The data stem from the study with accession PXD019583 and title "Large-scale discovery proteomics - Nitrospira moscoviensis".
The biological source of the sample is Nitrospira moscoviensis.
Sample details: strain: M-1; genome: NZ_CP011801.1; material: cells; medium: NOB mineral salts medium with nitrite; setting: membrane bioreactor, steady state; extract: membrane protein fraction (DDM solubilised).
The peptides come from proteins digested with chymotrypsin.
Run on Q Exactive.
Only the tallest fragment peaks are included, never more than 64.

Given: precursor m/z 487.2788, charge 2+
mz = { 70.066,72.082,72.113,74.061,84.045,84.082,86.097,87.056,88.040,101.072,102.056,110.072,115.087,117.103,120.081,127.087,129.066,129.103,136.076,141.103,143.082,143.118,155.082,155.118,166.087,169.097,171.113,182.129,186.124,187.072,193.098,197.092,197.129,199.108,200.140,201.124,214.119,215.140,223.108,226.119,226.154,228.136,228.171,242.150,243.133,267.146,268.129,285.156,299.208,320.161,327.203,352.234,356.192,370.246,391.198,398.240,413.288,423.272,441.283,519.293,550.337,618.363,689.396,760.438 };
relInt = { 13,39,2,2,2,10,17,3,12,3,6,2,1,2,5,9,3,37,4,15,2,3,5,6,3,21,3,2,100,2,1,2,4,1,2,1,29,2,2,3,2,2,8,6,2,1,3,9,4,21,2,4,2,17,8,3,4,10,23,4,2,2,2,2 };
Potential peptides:
1) NVAAVKAPGF - confident, 99%
Mods: none
Chemical formula: C45H72N12O12
Precursor mass error: +3.9 ppm
Matched intensity: 68%
Backbone bonds with an ion: 8 of 9
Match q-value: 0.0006
Protein: Chaperonin GroEL (groEL, A0A0K2G9S5)
Protein positions: 271-280
Taxon: Nitrospira moscoviensis
Order not shown by the fragments: N1-V2
What each peak is: 70.066 P immonium, 72.082 V immonium, 84.082 K-NH3 immonium, 87.056 a1, 115.087 internal-AA-CO, 120.081 F immonium, 127.087 internal-PG-CO, 141.103 internal-AP-CO, 143.082 internal-AA, 143.118 internal-VA-CO, 155.082 internal-PG, 166.087 y1, 169.097 internal-AP, 171.113 internal-VA, 186.124 a2, 197.092 b2-NH3, 200.140 internal-KA, 214.119 b2, 223.108 y2, 226.119 internal-APG, 228.171 internal-VK, 242.150 internal-VAA, 267.146 b3-H2O, 268.129 b3-NH3, 285.156 b3, 299.208 internal-AVK, 320.161 y3, 356.192 b4, 370.246 internal-AAVK, 391.198 y4, 519.293 y5, 618.363 y6, 689.396 y7, 760.438 y8